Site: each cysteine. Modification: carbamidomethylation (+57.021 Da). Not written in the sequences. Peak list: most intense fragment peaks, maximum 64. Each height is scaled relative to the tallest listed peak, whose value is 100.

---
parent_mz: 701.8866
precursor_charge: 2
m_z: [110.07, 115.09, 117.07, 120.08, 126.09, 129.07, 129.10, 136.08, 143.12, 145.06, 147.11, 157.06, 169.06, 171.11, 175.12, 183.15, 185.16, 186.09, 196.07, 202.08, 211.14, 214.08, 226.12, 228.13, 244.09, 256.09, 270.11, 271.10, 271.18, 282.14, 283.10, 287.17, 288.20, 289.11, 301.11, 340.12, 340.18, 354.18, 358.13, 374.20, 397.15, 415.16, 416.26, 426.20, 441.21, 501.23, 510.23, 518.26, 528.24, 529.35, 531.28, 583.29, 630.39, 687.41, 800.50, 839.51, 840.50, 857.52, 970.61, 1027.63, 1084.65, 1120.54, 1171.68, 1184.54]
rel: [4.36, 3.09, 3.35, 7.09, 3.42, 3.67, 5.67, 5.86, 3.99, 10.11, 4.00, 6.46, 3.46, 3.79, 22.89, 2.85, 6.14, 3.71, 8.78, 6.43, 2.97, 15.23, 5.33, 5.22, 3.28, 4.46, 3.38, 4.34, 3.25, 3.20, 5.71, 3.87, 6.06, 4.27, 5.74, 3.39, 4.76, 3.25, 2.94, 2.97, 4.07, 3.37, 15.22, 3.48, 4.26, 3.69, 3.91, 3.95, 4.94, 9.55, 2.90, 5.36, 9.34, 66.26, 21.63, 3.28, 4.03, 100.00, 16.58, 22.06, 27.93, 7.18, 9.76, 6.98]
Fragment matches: 175.12 (y1 +R) | 288.20 (y2 +L) | 416.26 (y4 +GA) | 529.35 (y5 +L) | 630.39 (y6 +T) | 687.41 (y7 +G) | 800.50 (y8 +L) | 857.52 (y9 +G) | 970.61 (y10 +L) | 1027.63 (y11 +G) | 1084.65 (y12 +G) | 1171.68 (y13 +S) | 145.06 (b2 +GS) | 271.18 (y2-NH3) | 839.51 (y9-H2O) | 840.50 (y9-NH3) | 214.08 (b3-H2O) | 301.11 (b4-H2O) | 358.13 (b5-H2O) | 415.16 (b6-H2O) | 528.24 (b7-H2O) | 117.07 (a2) | 129.07 (internal GA) | 143.12 (internal GL-CO) | 171.11 (internal GL) | 202.08 (internal SGG) | 228.13 (internal GGL) | 289.11 (internal SSGG)
Likeliest peptide: GSSSGGLGLGTLGALR
Conf.: almost certain, 99%
Other candidates: none
Mods: none
Elemental formula: C58H103N19O21
Calculated monoisotopic mass: 1401.7576 Da
Explained intensity: 72%
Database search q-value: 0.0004
Precursor neutral mass: 1401.759 Da
Residues the ladder does not order: G1-S2, G13-A14

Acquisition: Species listed for the study: Spodoptera frugiperda and Trichoplusia ni. Proteogenomic resource study building genome assemblies and gene predictions for the insect cell lines Sf21 (Spodoptera frugiperda) and High Five (Trichoplusia ni). Deep proteomes of each cell line were acquired to validate predicted genes; there is no experimental treatment. The sample: strain: Sf21; material: cells; extract: tryptic peptides, high pH reversed-phase prefractionated; method: MaxQuant Andromeda peak list, HCD FTMS. Protease: trypsin. Processing: isotope clusters collapsed and converted to charge 1; other peaks left as measured.